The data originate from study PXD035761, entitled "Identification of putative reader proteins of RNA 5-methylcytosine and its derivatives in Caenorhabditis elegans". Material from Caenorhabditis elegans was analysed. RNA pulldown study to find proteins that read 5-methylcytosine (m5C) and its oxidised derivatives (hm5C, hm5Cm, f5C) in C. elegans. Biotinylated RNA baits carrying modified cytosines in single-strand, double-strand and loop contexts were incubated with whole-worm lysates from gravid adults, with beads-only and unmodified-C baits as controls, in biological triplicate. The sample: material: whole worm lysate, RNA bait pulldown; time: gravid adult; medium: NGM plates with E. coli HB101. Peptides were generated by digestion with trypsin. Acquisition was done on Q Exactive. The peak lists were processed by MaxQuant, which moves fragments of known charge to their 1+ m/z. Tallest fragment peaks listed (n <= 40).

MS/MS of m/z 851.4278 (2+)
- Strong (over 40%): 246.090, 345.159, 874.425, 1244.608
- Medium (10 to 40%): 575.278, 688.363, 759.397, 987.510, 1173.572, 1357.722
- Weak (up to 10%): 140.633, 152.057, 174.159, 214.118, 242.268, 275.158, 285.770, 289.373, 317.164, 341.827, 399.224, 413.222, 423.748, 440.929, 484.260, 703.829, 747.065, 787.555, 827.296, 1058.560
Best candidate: MNVLADALN[Deamidated]AINNAEK (prob. 99%)
Modifications: deamidation on N9 | Elemental formula: C71H120N20O26S | Calculated monoisotopic mass: 1700.8403 Da | Mass error: +0.4 ppm | Bonds covered: 9 of 15 | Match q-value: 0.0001
Identified fragments: b2 246.090 | y8 874.425 | b3 345.159 | y12 1244.608 | y11 1173.572 | y7 759.397 | y5 575.278 | y9 987.510 | y6 688.363 | internal NV 214.118 | a3 317.164 | internal VLAD 399.224